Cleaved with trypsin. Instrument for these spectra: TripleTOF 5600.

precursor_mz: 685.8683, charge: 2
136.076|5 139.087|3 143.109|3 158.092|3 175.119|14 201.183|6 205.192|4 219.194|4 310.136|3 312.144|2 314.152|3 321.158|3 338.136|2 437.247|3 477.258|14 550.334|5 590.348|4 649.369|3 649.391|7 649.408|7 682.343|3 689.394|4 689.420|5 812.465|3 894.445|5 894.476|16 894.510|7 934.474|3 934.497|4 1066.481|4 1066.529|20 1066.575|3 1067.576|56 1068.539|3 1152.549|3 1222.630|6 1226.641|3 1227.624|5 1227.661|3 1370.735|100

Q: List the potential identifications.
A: [+304.2054]-GDLVMNVYR
Chance of being right: 99%
Also possible: none found

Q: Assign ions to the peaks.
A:
1370.735	parent
894.476	y7
477.258	b2
175.119	y1
689.420	b4
136.076	imm. Y
590.348	b3
934.497	b6
437.247	y3
158.092	y1-NH3
321.158	y2-NH3
682.343	y5

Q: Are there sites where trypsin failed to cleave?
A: No missed cleavages.

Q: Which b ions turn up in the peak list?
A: b2, b3, b4 and b6.

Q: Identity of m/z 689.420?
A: The ion at m/z 689.420 is b4, corresponding to the first 4 residues (GDLV), charge 1+.